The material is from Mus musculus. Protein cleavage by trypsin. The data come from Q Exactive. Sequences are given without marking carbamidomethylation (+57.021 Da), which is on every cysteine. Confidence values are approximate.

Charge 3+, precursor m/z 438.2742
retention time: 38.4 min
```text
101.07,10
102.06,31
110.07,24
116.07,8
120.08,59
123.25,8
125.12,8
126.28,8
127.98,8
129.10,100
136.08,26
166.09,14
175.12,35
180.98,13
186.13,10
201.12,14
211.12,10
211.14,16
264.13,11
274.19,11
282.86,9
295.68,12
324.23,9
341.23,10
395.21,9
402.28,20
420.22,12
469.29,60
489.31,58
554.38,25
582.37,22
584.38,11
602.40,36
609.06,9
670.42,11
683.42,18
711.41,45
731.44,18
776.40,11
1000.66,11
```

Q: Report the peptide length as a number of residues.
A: 11 residues.

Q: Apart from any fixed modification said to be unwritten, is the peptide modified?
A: No.

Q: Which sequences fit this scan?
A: ARLQLELSKVR
Confidence in the match: almost certain, 99%
Lower-ranked matches: none close

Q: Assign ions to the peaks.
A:
m/z 101.07: immonium Q
m/z 102.06: immonium E
m/z 175.12: y1
m/z 211.12: b2-NH3
m/z 274.19: y2
m/z 341.23: b3
m/z 402.28: y3
m/z 469.29: b4
m/z 489.31: y4
m/z 554.38: a5
m/z 582.37: b5
m/z 584.38: y5-H2O
m/z 602.40: y5
m/z 683.42: a6
m/z 711.41: b6
m/z 731.44: y6